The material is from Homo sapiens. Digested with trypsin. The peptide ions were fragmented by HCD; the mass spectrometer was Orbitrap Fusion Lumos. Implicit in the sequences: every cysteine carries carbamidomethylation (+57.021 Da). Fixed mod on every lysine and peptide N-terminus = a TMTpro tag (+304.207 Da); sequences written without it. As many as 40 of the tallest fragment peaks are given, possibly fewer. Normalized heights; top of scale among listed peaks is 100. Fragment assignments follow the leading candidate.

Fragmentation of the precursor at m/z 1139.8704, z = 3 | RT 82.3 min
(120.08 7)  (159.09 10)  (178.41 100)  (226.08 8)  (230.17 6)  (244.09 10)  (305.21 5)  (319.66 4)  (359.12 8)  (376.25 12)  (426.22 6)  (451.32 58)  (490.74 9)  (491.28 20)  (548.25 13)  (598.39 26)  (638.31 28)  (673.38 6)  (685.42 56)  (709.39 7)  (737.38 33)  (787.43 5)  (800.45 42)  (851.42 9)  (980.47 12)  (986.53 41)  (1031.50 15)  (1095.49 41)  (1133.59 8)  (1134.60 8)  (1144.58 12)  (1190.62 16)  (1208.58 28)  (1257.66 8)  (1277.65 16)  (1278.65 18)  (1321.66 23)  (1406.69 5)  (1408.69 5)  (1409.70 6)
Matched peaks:
- 451.32: y1
- 685.42: y3
- 800.45: y4
- 1095.49: b7
- 986.53: y5
- 737.38: b4
- 1208.58: b8
- 638.31: b3
- 598.39: y2
- 1321.66: b9
- 491.28: b2
- 1278.65: y8 isotope
- 1190.62: y7
- 1277.65: y8
- 1031.50: b7-CH4SO
- 980.47: b6
- 1144.58: b8-CH4SO
- 376.25: b1
- 159.09: Imm-W
- 244.09: int NE
- 851.42: b5
- 226.08: int NE-H2O
- 1134.60: y6 isotope
- 1133.59: y6
- 359.12: int NED
- 1257.66: b9-CH4SO
- 120.08: Imm-F
- 709.39: a4
- 673.38: b4-CH4SO
- 1409.70: b10 isotope
- 787.43: b5-CH4SO
- 305.21: cleaved tag
- 1408.69: b10
- 1406.69: y9
Best hit: ADM[Oxidation]VNEDLLSDGTSENESGFWDSFK - high, 99%
Modified residues: oxidation on M3
Formula: C135[13C]14H223N31[15N]4O54S
Theoretical neutral mass: 3416.5851 Da
Explained intensity: 82%
Cleavages seen: 19 of 24
Protein's organism: Homo sapiens